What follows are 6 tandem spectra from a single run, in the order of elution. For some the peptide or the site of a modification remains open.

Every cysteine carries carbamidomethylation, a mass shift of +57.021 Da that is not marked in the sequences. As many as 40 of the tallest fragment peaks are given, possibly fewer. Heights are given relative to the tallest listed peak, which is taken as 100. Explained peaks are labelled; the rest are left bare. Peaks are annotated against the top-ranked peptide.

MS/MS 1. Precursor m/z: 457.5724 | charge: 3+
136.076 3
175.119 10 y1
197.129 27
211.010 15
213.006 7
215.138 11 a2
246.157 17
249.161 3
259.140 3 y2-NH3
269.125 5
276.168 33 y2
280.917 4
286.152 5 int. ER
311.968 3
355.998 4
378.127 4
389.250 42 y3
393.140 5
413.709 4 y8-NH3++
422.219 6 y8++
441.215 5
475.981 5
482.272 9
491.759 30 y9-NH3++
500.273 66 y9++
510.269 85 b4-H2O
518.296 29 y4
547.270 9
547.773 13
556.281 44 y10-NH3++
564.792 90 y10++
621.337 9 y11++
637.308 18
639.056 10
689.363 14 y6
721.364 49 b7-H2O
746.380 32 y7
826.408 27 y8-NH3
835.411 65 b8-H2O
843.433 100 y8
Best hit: ELERPGGNEITR (firm)
Modifications: none | Mass error: +0.3 ppm | Intensity explained: 82% | Bond coverage: 10 of 11

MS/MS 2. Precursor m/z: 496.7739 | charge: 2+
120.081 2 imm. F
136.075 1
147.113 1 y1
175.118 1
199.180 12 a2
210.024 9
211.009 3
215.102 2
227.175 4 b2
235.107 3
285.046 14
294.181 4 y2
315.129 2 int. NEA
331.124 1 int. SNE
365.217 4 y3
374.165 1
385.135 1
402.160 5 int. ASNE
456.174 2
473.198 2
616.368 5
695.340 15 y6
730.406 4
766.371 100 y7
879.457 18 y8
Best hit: LLASNEAFK (firm)
Modifications: none | Mass error: -0.6 ppm | Intensity explained: 78% | Bond coverage: 6 of 8

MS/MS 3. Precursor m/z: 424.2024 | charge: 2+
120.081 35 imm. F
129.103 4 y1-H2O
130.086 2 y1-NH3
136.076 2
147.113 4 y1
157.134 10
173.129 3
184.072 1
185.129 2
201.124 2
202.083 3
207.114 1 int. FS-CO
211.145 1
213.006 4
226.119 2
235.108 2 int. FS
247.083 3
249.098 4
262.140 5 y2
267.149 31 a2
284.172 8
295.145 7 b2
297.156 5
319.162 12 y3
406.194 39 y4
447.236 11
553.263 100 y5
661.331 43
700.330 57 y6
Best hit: FFFSGDK (firm)
Modifications: none | Mass error: -1.1 ppm | Intensity explained: 74% | Bond coverage: 6 of 6

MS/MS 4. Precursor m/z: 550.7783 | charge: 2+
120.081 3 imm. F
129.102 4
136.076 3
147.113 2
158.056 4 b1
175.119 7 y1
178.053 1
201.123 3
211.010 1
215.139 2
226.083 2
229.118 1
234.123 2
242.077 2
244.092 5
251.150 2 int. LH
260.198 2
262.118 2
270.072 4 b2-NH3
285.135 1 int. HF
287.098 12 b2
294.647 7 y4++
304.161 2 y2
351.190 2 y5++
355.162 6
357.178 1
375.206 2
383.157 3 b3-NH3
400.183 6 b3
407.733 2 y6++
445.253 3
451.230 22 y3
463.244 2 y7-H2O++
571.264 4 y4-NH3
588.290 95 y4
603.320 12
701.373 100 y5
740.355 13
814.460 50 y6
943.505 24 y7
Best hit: [+43.0058]-NELLHFER (good)
Modifications: carbamylation on the N-terminus | Mass error: +0.9 ppm | Intensity explained: 84% | Bond coverage: 7 of 7

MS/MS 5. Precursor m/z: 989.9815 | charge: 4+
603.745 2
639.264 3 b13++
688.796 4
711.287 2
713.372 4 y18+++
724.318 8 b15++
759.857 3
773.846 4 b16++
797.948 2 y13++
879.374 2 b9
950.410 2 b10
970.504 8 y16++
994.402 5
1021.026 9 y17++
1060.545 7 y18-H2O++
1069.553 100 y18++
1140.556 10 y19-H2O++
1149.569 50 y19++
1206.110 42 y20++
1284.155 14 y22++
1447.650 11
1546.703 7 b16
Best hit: APDAGGCLHADPDLGVLCPTGCQLQEALLQ[+0.9840]QERPIR (speculative); or APDAGGCLHADPDLGVLCPTGCQLQEALLQQ[+0.9840]ERPIR (speculative); or APDAGGCLHADPDLGVLCPTGCQLQ[+0.9840]EALLQQERPIR (speculative)

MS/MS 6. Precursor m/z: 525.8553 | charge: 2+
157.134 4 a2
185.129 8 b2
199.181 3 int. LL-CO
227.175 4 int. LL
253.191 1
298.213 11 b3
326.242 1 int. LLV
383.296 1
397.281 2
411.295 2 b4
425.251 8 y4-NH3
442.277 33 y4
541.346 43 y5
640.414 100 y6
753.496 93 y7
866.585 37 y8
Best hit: ALLLVVPLGR (firm)
Modifications: none | Mass error: -0.1 ppm | Intensity explained: 99% | Bond coverage: 5 of 9

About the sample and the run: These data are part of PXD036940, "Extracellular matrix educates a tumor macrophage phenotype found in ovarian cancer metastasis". Sample origin: Homo sapiens. The study asks whether the tumor extracellular matrix directly educates tumor-associated macrophage phenotypes in ovarian cancer omental metastasis. Patient metastatic tissues were decellularized, and their ECM composition was profiled by ECM-focused proteomics; these profiles were grouped into ECM composition groups and related to disease score and immune cell counts. Monocytes were then cultured on the decellularized tissues. Decellularized tissue sections; ECM enriched, solubilized in 8 M urea, reduced, alkylated, Lys-C and trypsin digested; label-free nanoUPLC-MS/MS (Orbitrap), Mascot search. The digest was prepared with trypsin. Instrument of acquisition: Q Exactive.